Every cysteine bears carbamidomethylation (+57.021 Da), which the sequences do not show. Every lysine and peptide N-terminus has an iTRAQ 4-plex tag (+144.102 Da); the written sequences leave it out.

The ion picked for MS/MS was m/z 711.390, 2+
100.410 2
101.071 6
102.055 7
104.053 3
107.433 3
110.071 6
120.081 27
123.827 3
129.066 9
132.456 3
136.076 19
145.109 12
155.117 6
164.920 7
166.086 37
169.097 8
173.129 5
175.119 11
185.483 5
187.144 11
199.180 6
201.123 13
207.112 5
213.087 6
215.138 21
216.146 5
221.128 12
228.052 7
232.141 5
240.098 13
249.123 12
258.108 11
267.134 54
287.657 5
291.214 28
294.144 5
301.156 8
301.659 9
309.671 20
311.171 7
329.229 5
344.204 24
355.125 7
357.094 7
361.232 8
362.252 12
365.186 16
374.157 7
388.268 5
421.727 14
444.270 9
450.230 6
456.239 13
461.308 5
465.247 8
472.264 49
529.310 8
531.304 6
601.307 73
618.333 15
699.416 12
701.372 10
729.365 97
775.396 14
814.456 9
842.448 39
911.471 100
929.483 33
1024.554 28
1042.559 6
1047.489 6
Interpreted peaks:
| m/z | ion |
|---|---|
| 166.09 | y1 +F |
| 267.13 | y2 +T |
| 216.15 | b1 +A |
| 344.20 | b2 +Q |
| 472.26 | b3 +Q |
| 601.31 | b4 +E |
| 729.37 | b5 +Q |
| 842.45 | b6 +L |
| 929.48 | b7 +S |
| 1042.56 | b8 +L |
| 249.12 | y2-H2O |
| 911.47 | b7-H2O |
| 1024.55 | b8-H2O |
| 444.27 | a3 |
| 701.37 | a5 |
| 814.46 | a6 |
| 173.13 | internal-LS-CO |
| 187.14 | internal-IT-CO |
| 201.12 | internal-LS |
| 215.14 | internal-IT |
| 240.10 | internal-QE-H2O |
| 258.11 | internal-QE |
| 101.07 | immonium Q |
| 102.06 | immonium E |
| 120.08 | immonium F |
| 145.11 | intact tag |
Proposed sequence: AQQEQLSLITF
ID confidence: 99%
PTMs: only the fixed ones
Formula: C61[13C]3H104N15[15N]O20
Theoretical neutral mass: 1420.7684 Da
Share of listed intensity explained: 65%
Bonds covered: 10 of 10
Organism: Mus musculus

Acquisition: Sample from Mus musculus. Sample details: material: sperm; itraq mix: Cmtm4 knockout and wild type. Digestion protease: trypsin. Acquisition instrument: Q Exactive.